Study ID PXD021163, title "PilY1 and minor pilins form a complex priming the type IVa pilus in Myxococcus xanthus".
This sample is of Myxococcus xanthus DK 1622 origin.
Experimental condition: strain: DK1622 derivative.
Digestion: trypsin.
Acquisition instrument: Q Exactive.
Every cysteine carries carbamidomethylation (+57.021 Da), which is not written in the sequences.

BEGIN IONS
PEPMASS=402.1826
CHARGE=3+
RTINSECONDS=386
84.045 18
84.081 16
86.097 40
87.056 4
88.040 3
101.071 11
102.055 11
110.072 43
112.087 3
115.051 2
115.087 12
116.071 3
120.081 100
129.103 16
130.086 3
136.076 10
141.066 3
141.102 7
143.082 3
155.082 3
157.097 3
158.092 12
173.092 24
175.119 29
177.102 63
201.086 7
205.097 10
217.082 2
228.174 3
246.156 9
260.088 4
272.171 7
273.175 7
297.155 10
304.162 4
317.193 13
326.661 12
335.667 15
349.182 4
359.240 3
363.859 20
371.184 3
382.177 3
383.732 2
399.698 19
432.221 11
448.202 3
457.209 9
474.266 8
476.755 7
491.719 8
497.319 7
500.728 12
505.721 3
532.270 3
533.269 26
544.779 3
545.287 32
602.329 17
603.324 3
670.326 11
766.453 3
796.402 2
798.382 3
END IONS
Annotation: 88.040 imm(D); 110.072 imm(H); 112.087 imm(R-NH3); 115.087 internal-AA-CO; 120.081 imm(F); 143.082 internal-AA; 158.092 y1-NH3; 175.119 y1; 177.102 a2; 205.097 b2; 217.082 internal-TD; 246.156 y2; 260.088 internal-SDG; 317.193 y3; 326.661 y6-H2O²⁺; 335.667 y6²⁺; 371.184 y7²⁺; 399.698 y8²⁺; 432.221 y4; 448.202 y9-H2O²⁺; 457.209 y9²⁺; 491.719 y10-H2O²⁺; 500.728 y10²⁺; 533.269 y5; 670.326 y6; 798.382 y8
Top candidate: GFSDGAHTDAAR
Probability correct: 0.99
Intensity explained: 57% | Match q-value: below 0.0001 | Protein match: Flagellar motor protein (MXAN_4440, Q1D412) | Species: Myxococcus xanthus | Precursor neutral mass: 1203.526 Da